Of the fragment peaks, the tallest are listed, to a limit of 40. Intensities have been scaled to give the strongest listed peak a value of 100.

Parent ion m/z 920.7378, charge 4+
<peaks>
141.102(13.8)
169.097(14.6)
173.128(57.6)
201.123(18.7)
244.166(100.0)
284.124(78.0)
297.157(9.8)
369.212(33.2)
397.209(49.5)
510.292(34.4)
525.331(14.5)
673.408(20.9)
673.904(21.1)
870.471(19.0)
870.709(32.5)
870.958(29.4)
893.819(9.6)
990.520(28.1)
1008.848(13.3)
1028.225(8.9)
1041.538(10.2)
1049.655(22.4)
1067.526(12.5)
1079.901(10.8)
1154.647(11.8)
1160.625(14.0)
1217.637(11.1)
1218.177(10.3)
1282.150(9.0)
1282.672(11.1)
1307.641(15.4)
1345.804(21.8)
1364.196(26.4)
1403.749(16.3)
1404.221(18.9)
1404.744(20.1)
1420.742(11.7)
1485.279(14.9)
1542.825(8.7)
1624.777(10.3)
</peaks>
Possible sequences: {"SLPADILYEDQQC(cam)LVFRDVAPQAPVHFLVIPK via the M+1 peak": "85%"}
Elemental formula: C170H264N42O47S | Explained intensity: 68% | Bond coverage: 9 of 31 | Protein match: Adenosine 5'-monophosphoramidase HINT2 (HINT2, Q9BX68) | Residues: 63-94 | Taxon: Homo sapiens | Neutral mass: 3678.922 Da (M+1 peak)
Fragment matches: 244.166 (y2), 1049.655 (y9), 525.331 (y9 2+), 1345.804 (y12), 673.408 (y12 2+), 1403.749 (y24 2+), 1485.279 (y25 2+), 990.520 (y25 3+), 1028.225 (y26 3+), 201.123 (b2), 369.212 (b4), 1364.196 (b24 2+), 173.128 (a2), 141.102 (internal PA-CO), 169.097 (internal PA), 284.124 (internal PAD), 297.157 (internal APQ), 397.209 (internal LPAD), 510.292 (internal PADIL), 673.904 (y12 2+ isotope)

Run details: The sample originates from Homo sapiens. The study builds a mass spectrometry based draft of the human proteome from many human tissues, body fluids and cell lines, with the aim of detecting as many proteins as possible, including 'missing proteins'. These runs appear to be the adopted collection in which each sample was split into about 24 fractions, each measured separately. Proteins were digested with trypsin. Peptides were fragmented with HCD.